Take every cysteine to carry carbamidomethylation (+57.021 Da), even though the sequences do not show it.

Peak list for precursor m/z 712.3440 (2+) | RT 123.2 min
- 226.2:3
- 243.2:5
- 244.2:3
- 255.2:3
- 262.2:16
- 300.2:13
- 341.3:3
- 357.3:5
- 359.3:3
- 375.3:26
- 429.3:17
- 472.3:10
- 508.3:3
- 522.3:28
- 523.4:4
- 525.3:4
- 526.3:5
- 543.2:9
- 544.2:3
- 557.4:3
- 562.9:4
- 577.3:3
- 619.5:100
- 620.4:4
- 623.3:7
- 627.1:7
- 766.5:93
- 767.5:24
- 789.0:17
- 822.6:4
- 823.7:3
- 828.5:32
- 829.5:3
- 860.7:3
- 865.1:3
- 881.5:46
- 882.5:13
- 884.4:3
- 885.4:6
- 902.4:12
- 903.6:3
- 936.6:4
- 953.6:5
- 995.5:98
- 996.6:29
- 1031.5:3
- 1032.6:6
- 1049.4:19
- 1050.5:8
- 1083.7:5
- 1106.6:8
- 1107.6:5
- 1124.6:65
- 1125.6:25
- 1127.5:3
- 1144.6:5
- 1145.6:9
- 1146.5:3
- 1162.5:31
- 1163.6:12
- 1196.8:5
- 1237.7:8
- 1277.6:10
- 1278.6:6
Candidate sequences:
- DALENDPFFLDK: firm
Modified residues: none
Molecular formula: C65H94N14O22
Calculated monoisotopic mass: 1422.6667 Da
Error: +4.7 ppm
Explained intensity: 84%
Backbone bonds with an ion: 9 of 11
Order not shown by the fragments: D1-A2, P7-F8
Fragment matches: [(262.2, "y2"), (300.2, "b3"), (357.3, "y3-18"), (375.3, "y3"), (429.3, "b4"), (522.3, "y4"), (523.4, "y4 M+1"), (525.3, "b5-18"), (526.3, "b5-17"), (543.2, "b5"), (544.2, "b5 M+1"), (562.9, "y9^2"), (619.5, "y10^2"), (766.5, "y6"), (767.5, "y6 M+1"), (881.5, "y7"), (882.5, "y7 M+1"), (884.4, "b8-18"), (885.4, "b8-17"), (902.4, "b8"), (995.5, "y8"), (996.6, "y8 M+1"), (1031.5, "b9-18"), (1032.6, "b9-17"), (1049.4, "b9"), (1050.5, "b9 M+1"), (1106.6, "y9-18"), (1124.6, "y9"), (1125.6, "y9 M+1"), (1144.6, "b10-18"), (1145.6, "b10-17"), (1146.5, "b10-17 M+1"), (1162.5, "b10"), (1163.6, "b10 M+1"), (1237.7, "y10"), (1277.6, "b11"), (1278.6, "b11 M+1")]

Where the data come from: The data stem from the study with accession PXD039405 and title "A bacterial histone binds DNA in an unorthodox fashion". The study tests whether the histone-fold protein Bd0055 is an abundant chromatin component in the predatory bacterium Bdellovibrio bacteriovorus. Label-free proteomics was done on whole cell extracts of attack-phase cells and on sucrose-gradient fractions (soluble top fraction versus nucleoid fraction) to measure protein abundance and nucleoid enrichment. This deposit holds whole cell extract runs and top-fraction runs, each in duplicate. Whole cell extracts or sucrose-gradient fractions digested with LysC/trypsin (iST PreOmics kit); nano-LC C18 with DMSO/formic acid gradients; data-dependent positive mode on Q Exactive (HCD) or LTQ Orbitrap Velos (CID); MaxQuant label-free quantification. The sample: organism: Bdellovibrio bacteriovorus; material: cells; extract: sucrose gradient top fraction (soluble cytosolic proteins); method: LTQ Orbitrap Velos, CID, 120 min stepped gradient. Proteins were digested with trypsin. Method used for fragmentation: CID. Fragment masses are of low resolution, good to about 0.5 m/z.